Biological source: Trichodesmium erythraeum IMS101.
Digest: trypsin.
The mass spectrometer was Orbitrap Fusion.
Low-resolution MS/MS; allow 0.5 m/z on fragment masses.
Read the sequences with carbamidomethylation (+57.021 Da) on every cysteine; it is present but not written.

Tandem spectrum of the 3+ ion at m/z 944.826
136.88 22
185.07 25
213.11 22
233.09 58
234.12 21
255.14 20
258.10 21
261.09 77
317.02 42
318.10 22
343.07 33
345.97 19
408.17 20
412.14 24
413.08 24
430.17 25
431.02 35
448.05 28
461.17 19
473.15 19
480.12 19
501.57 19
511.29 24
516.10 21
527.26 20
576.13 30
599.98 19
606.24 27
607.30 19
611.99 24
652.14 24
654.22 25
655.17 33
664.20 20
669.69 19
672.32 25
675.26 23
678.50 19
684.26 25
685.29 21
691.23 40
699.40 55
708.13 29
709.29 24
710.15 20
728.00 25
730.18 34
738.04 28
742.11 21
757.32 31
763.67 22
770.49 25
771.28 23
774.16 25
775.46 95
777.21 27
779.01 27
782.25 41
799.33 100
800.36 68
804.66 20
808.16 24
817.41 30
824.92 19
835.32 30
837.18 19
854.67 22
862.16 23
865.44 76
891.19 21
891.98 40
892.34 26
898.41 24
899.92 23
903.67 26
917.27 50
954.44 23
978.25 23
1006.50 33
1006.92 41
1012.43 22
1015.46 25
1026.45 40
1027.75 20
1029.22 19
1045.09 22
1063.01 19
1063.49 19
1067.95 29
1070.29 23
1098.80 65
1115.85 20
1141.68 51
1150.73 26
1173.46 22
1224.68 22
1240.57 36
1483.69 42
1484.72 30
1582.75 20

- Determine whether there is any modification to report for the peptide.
  None.

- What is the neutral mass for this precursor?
  First m/z − 1.00728, then × 3: 2831.456 Da.

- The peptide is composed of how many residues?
  Length: 25 residues.

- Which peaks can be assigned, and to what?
  y3 at 318.10 | y7 at 799.33 | y8 at 898.41 | y9 at 1026.45 | y11 at 1240.57 | y13 at 1483.69 | y14 at 1582.75 | y16²⁺ at 891.98 | y18²⁺ at 1006.92 | y19²⁺ at 1063.49 | b6 at 708.13 | b12²⁺ at 675.26 | y6-H2O at 684.26 | b4-H2O at 461.17 | b5-NH3 at 576.13 | b6-NH3 at 691.23 | a2 at 233.09 | y2 or b2 at 261.09 | y13 iso1 at 1484.72

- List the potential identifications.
  IFMSNDITQSLVNETIQVPIRDGNK
Certainty: 0.99
Competing matches: none close

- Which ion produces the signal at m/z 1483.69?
  The ion observed at m/z 1483.69 is y13. It represents the last 13 residues (NETIQVPIRDGNK), charge 1+.